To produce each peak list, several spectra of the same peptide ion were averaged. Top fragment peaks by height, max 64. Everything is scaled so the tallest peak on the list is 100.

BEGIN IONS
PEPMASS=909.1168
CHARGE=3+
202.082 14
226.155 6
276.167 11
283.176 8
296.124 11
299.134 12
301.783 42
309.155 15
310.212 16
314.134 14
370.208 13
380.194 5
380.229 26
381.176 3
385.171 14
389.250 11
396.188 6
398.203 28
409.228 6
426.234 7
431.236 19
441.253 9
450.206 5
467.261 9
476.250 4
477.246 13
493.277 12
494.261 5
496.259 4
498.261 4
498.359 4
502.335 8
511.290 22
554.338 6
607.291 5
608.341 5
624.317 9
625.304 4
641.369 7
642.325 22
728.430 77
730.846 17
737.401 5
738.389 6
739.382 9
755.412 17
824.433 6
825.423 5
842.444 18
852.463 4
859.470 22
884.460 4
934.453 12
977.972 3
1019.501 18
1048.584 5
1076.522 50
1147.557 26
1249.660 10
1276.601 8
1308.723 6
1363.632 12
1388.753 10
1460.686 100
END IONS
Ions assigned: y2 276.167 | y3 389.250 | y4 502.335 | y6 728.430 | y7 859.470 | y8 1019.501 | y9 1076.522 | y10 1147.557 | y11 1276.601 | y12 1363.632 | y13 1460.686 | y13++ 730.846 | b2 202.082 | b3 299.134 | b4 398.203 | b5 511.290 | b6 642.325 | b7 755.412 | b8 842.444 | b4-H2O 380.194 | b4-NH3 381.176 | b5-H2O 493.277 | b5-NH3 494.261 | b6-H2O 624.317 | b6-NH3 625.304 | b7-H2O 737.401 | b7-NH3 738.389 | b8-H2O 824.433 | b8-NH3 825.423 | a4 370.208 | PSE-H2O internal 296.124 | PVL internal 310.212 | PSE internal 314.134 | PSEA internal 385.171 | PVLM internal 441.253 | PVLML internal 554.338 | PVLMLS internal 641.369
Putative peptide: SNPVLMLSP(ox)GPGVPSEAGC(cam)MPELLTR
Match probability: 50%
Not ruled out: SNPVLMLSPGP(ox)GVPSEAGC(cam)MPELLTR (confidence 50%)
Localization is not certain.
Organism: Escherichia coli

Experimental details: Sample: Escherichia coli. The fragments were produced by HCD.